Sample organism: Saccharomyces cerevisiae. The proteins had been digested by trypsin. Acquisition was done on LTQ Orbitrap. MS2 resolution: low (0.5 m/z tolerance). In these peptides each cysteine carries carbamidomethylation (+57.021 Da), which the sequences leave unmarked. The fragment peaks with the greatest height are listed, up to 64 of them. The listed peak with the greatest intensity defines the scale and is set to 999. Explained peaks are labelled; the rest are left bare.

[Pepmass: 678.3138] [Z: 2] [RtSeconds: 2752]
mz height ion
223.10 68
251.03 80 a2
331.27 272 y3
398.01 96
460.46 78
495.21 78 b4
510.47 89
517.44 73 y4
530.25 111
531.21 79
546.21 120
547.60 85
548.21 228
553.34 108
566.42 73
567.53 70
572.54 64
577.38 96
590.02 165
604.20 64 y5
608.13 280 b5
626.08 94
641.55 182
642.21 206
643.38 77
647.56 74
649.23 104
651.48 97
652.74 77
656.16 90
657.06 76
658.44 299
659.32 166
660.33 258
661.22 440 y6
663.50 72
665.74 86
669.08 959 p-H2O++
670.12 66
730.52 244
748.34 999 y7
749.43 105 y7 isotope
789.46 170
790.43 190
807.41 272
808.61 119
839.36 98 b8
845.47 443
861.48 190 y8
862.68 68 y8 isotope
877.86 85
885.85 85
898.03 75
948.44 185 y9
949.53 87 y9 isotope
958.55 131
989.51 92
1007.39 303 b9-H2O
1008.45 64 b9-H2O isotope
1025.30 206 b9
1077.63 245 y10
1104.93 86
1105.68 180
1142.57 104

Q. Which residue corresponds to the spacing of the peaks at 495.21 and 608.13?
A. The gap comes to 112.92. The residue that fits is leucine or isoleucine (L/I), residue mass 113.08.

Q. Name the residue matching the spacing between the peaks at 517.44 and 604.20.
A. Observed difference: 86.76. Matching residue: serine (S). Residue mass: 87.03.

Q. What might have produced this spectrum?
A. YDESISGSWPSK (99%)

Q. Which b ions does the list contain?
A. b4, b5, b8 and b9.

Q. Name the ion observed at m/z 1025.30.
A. The signal at m/z 1025.30 is annotated b9: the first 9 residues (YDESISGSW), charge 1+.